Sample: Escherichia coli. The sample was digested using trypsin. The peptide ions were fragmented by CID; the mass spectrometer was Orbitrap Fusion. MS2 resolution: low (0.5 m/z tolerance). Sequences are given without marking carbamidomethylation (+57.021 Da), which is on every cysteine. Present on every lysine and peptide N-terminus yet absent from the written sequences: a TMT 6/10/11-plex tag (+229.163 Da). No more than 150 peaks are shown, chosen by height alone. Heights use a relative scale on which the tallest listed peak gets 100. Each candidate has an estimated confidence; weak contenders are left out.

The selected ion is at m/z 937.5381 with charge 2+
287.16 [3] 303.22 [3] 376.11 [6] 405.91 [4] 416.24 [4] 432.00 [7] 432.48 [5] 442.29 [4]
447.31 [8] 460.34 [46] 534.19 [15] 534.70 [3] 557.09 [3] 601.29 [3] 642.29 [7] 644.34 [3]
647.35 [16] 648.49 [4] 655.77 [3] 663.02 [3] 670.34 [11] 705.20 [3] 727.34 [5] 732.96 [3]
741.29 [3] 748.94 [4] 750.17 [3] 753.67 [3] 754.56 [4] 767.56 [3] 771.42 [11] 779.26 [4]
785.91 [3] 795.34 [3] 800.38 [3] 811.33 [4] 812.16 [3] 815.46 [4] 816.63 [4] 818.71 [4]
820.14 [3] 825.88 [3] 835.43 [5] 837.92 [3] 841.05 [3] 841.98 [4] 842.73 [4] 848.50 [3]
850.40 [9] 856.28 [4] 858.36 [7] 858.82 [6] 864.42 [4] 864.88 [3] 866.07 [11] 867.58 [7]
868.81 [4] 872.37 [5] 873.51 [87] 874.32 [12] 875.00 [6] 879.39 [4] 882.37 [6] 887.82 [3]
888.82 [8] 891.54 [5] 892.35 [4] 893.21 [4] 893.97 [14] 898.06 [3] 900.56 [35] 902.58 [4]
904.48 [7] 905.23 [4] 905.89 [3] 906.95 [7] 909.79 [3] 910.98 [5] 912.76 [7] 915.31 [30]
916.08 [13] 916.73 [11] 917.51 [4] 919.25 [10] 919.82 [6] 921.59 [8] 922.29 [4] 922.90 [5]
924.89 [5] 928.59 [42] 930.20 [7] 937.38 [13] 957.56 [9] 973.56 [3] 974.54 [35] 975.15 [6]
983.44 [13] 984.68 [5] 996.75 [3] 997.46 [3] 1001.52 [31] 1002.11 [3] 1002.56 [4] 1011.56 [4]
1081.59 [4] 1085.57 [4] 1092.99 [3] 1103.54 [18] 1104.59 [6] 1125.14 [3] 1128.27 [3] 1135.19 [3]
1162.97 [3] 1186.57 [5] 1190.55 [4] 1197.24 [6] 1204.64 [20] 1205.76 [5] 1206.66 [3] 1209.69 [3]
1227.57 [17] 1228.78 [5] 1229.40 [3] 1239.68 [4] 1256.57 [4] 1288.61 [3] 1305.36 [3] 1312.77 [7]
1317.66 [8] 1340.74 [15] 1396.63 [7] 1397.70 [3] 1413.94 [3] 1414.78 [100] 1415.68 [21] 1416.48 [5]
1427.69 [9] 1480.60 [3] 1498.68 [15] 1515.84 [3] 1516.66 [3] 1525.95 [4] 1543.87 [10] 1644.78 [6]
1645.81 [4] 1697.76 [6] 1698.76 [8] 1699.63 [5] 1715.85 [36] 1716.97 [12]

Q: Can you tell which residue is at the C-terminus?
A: K, that is, lysine.

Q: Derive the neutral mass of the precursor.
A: Neutral mass: 1873.062 Da; formula: (m/z − 1.00728) × 2.

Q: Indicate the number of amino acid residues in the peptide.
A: The peptide is 13 residues long.

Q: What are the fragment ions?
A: 447.31 (y2 +AK), 534.19 (y3 +S), 647.35 (y4 +L), 873.51 (y6 +PE), 974.54 (y7 +T), 1103.54 (y8 +E), 1204.64 (y9 +T), 1317.66 (y10 +L), 1414.78 (y11 +P), 1543.87 (y12 +E), 460.34 (b2 +TE), 670.34 (b4 +PL), 771.42 (b5 +T), 900.56 (b6 +E), 1001.52 (b7 +T), 1227.57 (b9 +PE), 1340.74 (b10 +L), 1427.69 (b11 +S), 1498.68 (b12 +A), 957.56 (y7-NH3), 1085.57 (y8-H2O), 442.29 (b2-H2O), 882.37 (b6-H2O), 983.44 (b7-H2O), 303.22 (a1), 973.56 (a7), 928.59 (precursor-H2O++), 648.49 (y4 isotope), 874.32 (y6 isotope), 1104.59 (y8 isotope), 1205.76 (y9 isotope), 1415.68 (y11 isotope)

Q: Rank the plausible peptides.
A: TEPLTETPELSAK
Assignment confidence: firm, 99%

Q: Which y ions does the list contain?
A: y2, y3, y4, y6, y7, y8, y9, y10, y11 and y12.

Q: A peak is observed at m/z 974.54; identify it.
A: That's y7 at m/z 974.54, in other words the last 7 residues (TPELSAK), charge 1+.

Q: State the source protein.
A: Trehalose-6-phosphate phosphatase (otsB, P31678), residues 2 to 14.